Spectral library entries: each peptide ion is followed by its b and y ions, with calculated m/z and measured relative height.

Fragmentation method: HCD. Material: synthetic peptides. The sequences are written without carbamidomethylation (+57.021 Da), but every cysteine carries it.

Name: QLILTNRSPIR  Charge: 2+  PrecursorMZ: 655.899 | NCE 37
175.1190; 100.0 (y1)
242.1499; 72.0 (b2)
288.2030; 2.2 (y2)
314.6981; 1.7 (y5^2+)
355.2340; 31.4 (b3)
371.7196; 3.1 (y6^2+)
385.2558; 17.2 (y3)
422.2434; 5.2 (y7^2+)
468.3181; 1.7 (b4)
472.2878; 24.9 (y4)
478.7854; 6.5 (y8^2+)
535.3275; 10.9 (y9^2+)
591.8695; 9.2 (y10^2+)
628.3889; 1.4 (y5)
683.4086; 1.9 (b6)
742.4318; 2.2 (y6)
839.5098; 7.2 (b7)
843.4796; 6.5 (y7)
926.5418; 5.6 (b8)
956.5636; 9.2 (y8)
1023.5945; 2.1 (b9)
1069.6477; 6.4 (y9)
1136.6786; 13.8 (b10)

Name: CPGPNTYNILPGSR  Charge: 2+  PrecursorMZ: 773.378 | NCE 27
175.1190; 3.8 (y1)
258.0907; 8.3 (b2)
315.1122; 23.1 (b3)
319.1725; 4.9 (y3)
416.2252; 100.0 (y4)
526.2078; 4.0 (b5)
529.3093; 34.3 (y5)
616.3251; 13.2 (y11^2+)
642.3933; 11.1 (y6)
644.8359; 20.8 (y12^2+)
693.3622; 45.4 (y13^2+)
756.4363; 26.5 (y7)
790.3188; 1.5 (b7)
904.3618; 2.8 (b8)
919.4996; 23.2 (y8)
1017.4459; 6.2 (b9)
1020.5472; 15.3 (y9)
1130.5299; 14.3 (b10)
1134.5902; 8.6 (y10)
1231.6429; 27.5 (y11)
1288.6644; 28.9 (y12)

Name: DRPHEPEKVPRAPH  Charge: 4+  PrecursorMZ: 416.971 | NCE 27
156.0768; 16.1 (y1)
253.1295; 2.8 (y2)
253.6271; 47.9 (b4^2+)
272.1353; 4.0 (b2)
289.1639; 4.4 (y5^2+)
318.1484; 85.1 (b5^2+)
324.1666; 1.2 (y3)
338.6981; 2.8 (y6^2+)
344.1979; 75.3 (y9^3+)
363.5210; 2.0 (b9^3+)
366.6748; 3.0 (b6^2+)
369.1881; 0.7 (b3)
387.2121; 1.4 (y10^3+)
402.7456; 15.6 (y7^2+)
431.1961; 4.0 (b7^2+)
432.8984; 2.9 (y11^3+)
447.9056; 1.7 (b11^3+)
465.2494; 4.7 (y12^3+)
467.2669; 11.7 (y8^2+)
471.5846; 1.3 (b12^3+)
480.2677; 1.5 (y4)
495.2436; 3.3 (b8^2+)
503.9355; 8.4 (b13^3+)
506.2470; 61.8 (b4)
515.7933; 100.0 (y9^2+)
544.7778; 0.9 (b9^2+)
577.3205; 40.5 (y5)
580.3146; 3.4 (y10^2+)
635.2896; 25.0 (b5)
676.3889; 9.8 (y6)
804.4839; 9.1 (y7)
933.5265; 3.2 (y8)

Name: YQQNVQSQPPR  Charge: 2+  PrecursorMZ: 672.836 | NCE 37
175.1190; 23.2 (y1)
272.1717; 12.6 (y2)
292.1292; 42.6 (b2)
369.2245; 100.0 (y3)
420.1878; 9.5 (b3)
497.2831; 13.8 (y4)
534.2307; 5.6 (b4)
584.3151; 48.2 (y5)
633.2991; 4.8 (b5)
712.3737; 69.4 (y6)
811.4421; 39.5 (y7)
925.4850; 59.8 (y8)
1053.5436; 67.1 (y9)

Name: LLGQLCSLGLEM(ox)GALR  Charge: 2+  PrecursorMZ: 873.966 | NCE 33
175.1190; 37.9 (y1)
227.1754; 84.0 (b2)
284.1969; 18.2 (b3)
288.2030; 17.8 (y2)
412.2554; 53.9 (b4)
416.2616; 22.6 (y4)
525.3395; 15.6 (b5)
563.2970; 21.0 (y5)
692.3396; 28.1 (y6)
805.4236; 19.4 (y7)
862.4451; 100.0 (y8)
975.5292; 30.5 (y9)
1062.5612; 51.1 (y10)
1222.5918; 59.9 (y11)
1335.6759; 33.4 (y12)
1520.7560; 13.5 (y14)

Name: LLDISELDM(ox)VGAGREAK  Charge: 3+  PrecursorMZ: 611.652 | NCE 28
147.1128; 2.5 (y1)
218.1499; 4.0 (y2)
227.1754; 18.6 (b2)
342.2024; 20.8 (b3)
347.1925; 0.3 (y3)
455.2864; 1.4 (b4)
467.7424; 2.5 (y9^2+)
503.2936; 0.4 (y4)
525.2559; 3.5 (y10^2+)
560.3151; 2.4 (y5)
581.7979; 7.3 (y11^2+)
631.3522; 2.0 (y6)
646.3192; 8.0 (y12^2+)
671.3610; 1.1 (b6)
688.3737; 12.0 (y7)
689.8352; 45.1 (y13^2+)
746.3772; 21.7 (y14^2+)
787.4421; 3.1 (y8)
803.8907; 100.0 (y15^2+)
860.4327; 19.8 (y16^2+)
934.4775; 4.3 (y9)
1049.5044; 3.8 (y10)
1162.5885; 2.4 (y11)
1291.6311; 0.4 (y12)
1378.6631; 0.5 (y13)

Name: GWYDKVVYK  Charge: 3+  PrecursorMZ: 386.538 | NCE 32
147.1128; 100.0 (y1)
244.1080; 68.9 (b2)
310.1761; 97.5 (y2)
318.7076; 11.1 (y5^2+)
376.2211; 16.5 (y6^2+)
409.2445; 66.5 (y3)
457.7527; 49.8 (y7^2+)
508.3130; 47.3 (y4)
636.4079; 41.6 (y5)
749.3617; 2.8 (b6)
751.4349; 54.5 (y6)

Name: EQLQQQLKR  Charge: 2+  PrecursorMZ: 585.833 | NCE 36
175.1190; 68.1 (y1)
258.1085; 63.3 (b2)
303.2139; 31.5 (y2)
371.1925; 11.0 (b3)
400.7405; 3.0 (y6^2+)
416.2980; 27.2 (y3)
457.2825; 12.9 (y7^2+)
521.3118; 2.3 (y8^2+)
544.3566; 41.4 (y4)
627.3097; 2.1 (b5)
672.4152; 87.9 (y5)
800.4737; 93.3 (y6)
913.5578; 100.0 (y7)

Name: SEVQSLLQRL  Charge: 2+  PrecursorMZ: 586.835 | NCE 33
132.1019; 0.8 (y1)
217.0819; 95.6 (b2)
288.2030; 12.3 (y2)
316.1503; 15.2 (b3)
321.7185; 0.6 (y5^2+)
416.2616; 25.9 (y3)
429.2638; 2.4 (y7^2+)
444.2089; 3.1 (b4)
478.7980; 1.2 (y8^2+)
529.3456; 41.7 (y4)
531.2409; 2.6 (b5)
642.4297; 25.7 (y5)
644.3250; 0.6 (b6)
729.4617; 100.0 (y6)
757.4091; 0.4 (b7)
857.5203; 66.3 (y7)
956.5887; 27.0 (y8)
1041.5687; 0.3 (b9)
1085.6313; 0.3 (y9)

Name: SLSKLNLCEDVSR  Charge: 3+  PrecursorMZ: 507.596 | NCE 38
175.1190; 35.9 (y1)
201.1234; 36.4 (b2)
262.1510; 32.9 (y2)
288.1554; 2.8 (b3)
361.2194; 96.9 (y3)
383.1634; 1.6 (y6^2+)
476.2463; 69.1 (y4)
529.3344; 11.4 (b5)
605.2889; 91.6 (y5)
617.3165; 6.4 (y10^2+)
643.3774; 28.1 (b6)
660.8325; 6.0 (y11^2+)
756.4614; 9.8 (b7)
765.3196; 100.0 (y6)
878.4036; 40.3 (y7)
992.4466; 73.1 (y8)
1105.5306; 61.4 (y9)

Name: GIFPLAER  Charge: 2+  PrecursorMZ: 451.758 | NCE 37
171.1128; 14.3 (b2)
175.1190; 26.6 (y1)
244.6450; 0.5 (y4^2+)
293.1714; 36.0 (y5^2+)
304.1616; 3.6 (y2)
318.1812; 0.6 (b3)
366.7056; 1.1 (y6^2+)
375.1987; 33.1 (y3)
488.2827; 45.8 (y4)
585.3355; 100.0 (y5)
732.4039; 22.8 (y6)

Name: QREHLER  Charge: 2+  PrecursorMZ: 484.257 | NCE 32
175.1190; 100.0 (y1)
276.1379; 5.6 (b4^2+)
285.1670; 4.2 (b2)
304.1616; 4.7 (y2)
397.2012; 6.5 (b6^2+)
414.2096; 5.7 (b3)
417.2456; 10.9 (y3)
420.2278; 4.4 (y6^2+)
551.2685; 11.8 (b4)
554.3045; 21.4 (y4)
664.3525; 4.8 (b5)
683.3471; 17.9 (y5)
793.3951; 41.2 (b6)